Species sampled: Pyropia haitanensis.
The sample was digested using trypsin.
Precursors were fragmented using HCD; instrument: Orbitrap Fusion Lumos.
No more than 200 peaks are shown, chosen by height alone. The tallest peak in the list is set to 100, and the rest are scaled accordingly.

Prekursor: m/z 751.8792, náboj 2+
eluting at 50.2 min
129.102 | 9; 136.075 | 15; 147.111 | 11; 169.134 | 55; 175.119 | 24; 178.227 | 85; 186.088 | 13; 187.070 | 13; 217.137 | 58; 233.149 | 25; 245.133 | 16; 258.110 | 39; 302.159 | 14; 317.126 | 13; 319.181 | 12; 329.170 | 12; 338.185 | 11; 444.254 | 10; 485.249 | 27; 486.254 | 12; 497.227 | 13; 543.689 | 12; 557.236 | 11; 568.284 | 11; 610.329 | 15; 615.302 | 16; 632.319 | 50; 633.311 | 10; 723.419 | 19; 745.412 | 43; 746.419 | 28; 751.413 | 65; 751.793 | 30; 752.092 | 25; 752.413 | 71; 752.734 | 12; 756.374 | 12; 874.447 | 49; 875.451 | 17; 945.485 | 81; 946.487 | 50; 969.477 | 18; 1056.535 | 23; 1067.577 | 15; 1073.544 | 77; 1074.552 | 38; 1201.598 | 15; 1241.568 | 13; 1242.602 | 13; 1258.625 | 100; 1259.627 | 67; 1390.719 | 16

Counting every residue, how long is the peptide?
12 amino acid residues.

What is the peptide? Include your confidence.
LMGQQAEIFFYR - 0.99

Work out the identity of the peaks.
* 175.12 = y(1)
* 338.19 = y(2)
* 485.25 = y(3)
* 632.32 = y(4)
* 745.41 = y(5)
* 874.45 = y(6)
* 945.49 = y(7)
* 1073.54 = y(8)
* 1201.60 = y(9)
* 1258.63 = y(10)
* 245.13 = b(2)
* 302.16 = b(3)
* 615.30 = y(4)-NH3
* 1056.54 = y(8)-NH3
* 217.14 = a(2)
* 186.09 = internal-GQ
* 317.13 = internal-MGQ
* 136.08 = imm. Y
* 486.25 = y(3) isotope
* 746.42 = y(5) isotope
* 875.45 = y(6) isotope
* 946.49 = y(7) isotope
* 1074.55 = y(8) isotope
* 1259.63 = y(10) isotope

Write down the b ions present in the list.
b2 and b3.

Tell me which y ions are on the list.
y1, y2, y3, y4, y5, y6, y7, y8, y9 and y10.

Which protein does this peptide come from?
Uncharacterized protein (I4F81_002370, A0ACC3BQV4, Pyropia yezoensis), residues 93 to 104.